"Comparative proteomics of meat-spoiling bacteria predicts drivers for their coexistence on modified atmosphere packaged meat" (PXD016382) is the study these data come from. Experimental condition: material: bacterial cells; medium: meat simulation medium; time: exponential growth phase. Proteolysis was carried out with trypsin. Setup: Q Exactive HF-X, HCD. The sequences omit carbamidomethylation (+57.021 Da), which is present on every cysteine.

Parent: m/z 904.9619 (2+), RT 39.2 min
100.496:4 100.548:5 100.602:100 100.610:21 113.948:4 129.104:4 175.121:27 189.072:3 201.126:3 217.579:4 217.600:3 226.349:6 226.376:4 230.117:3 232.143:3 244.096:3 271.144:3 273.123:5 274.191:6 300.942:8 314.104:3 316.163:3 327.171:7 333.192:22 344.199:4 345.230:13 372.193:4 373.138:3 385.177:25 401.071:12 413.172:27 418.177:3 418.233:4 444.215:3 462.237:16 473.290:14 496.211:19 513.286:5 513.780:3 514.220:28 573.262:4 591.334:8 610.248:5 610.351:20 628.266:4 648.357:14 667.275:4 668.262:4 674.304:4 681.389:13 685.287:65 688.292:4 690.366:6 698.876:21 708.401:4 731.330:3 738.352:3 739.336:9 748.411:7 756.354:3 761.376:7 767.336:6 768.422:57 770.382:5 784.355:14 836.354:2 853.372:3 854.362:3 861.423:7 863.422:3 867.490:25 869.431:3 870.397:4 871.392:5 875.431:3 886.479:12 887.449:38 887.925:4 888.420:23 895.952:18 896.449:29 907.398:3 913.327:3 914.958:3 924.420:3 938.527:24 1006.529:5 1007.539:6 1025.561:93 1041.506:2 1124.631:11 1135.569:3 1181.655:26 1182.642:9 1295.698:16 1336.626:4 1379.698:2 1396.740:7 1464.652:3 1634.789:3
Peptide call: [-17.0265]-QSDVTNGVSAVSAHQAVR
Probability correct: 99%
Modifications: cyclisation to pyroglutamate on the N-terminus; Chemical formula: C74H121N25O28; Share of listed intensity explained: 62%; Bonds covered: 15 of 17; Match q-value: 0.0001; From protein: Cytidylate kinase (cmk, A0AAW9K8D0); Location: 93-110; Neutral mass: 1807.909 Da; Residues whose order the peaks leave open: Q1-D3
Explained peaks:
y1: 175.121
VT internal: 201.126
NGV internal: 271.144
TNG internal: 273.123
y2: 274.191
b3: 314.104
y3: 345.230
VTNG internal: 372.193
a4: 385.177
b4: 413.172
y4: 473.290
b5-H2O: 496.211
y10 2+: 513.286
b5: 514.220
y12 2+: 591.334
b6-H2O: 610.248
y5: 610.351
b6: 628.266
y13 2+: 648.357
b7-H2O: 667.275
b7-NH3: 668.262
y6: 681.389
b7: 685.287
y14-NH3 2+: 690.366
y14 2+: 698.876
y15 2+: 748.411
b8-NH3: 767.336
y7: 768.422
b8: 784.355
b9-H2O: 853.372
b9-NH3: 854.362
y8: 867.490
b9: 871.392
prec-H2O 2+: 895.952
prec-NH3 2+: 896.449
b10-H2O: 924.420
y9: 938.527
y10: 1025.561
b11: 1041.506
y11: 1124.631
y12: 1181.655
y13: 1295.698
b14: 1336.626
y14: 1396.740
b17: 1634.789